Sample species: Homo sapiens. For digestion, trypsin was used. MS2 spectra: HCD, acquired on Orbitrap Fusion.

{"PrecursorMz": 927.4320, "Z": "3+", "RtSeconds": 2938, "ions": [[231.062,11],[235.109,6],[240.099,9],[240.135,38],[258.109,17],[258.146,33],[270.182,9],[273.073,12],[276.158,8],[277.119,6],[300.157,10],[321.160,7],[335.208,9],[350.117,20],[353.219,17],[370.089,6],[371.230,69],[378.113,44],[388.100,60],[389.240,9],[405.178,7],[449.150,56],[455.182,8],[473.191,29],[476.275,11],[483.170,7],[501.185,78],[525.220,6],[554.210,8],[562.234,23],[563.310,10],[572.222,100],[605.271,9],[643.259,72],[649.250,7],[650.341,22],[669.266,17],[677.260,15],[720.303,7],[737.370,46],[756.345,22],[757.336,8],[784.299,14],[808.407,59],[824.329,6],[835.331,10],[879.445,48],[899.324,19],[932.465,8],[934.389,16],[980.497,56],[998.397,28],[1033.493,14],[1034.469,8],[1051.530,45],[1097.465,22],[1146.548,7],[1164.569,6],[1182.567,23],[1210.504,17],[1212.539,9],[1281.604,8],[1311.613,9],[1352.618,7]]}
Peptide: EKLCYVALDFEQEMAMAASSSSLEK [very strong]
Mods: none; Protein match: POTE ankyrin domain family member I (POTEI, P0CG38); Protein's organism: Homo sapiens; Neutral mass: 2779.274 Da; Order taken from the database: E1-K2, C4-F10, Q12-E13, M14-M16, E24-K25
Identified fragments: 276.158 [y2+] | 389.240 [y3+] | 476.275 [y4+] | 563.310 [y5+] | 650.341 [y6+] | 737.370 [y7+] | 808.407 [y8+] | 879.445 [y9+] | 1212.539 [y12+] | 258.146 [b2+] | 371.230 [b3+] | 1182.567 [b10+] | 1311.613 [b11+] | 240.135 [b2-H2O+] | 353.219 [b3-H2O+] | 1164.569 [b10-H2O+] | 300.157 [internal-ALD] | 405.178 [internal-FEQ]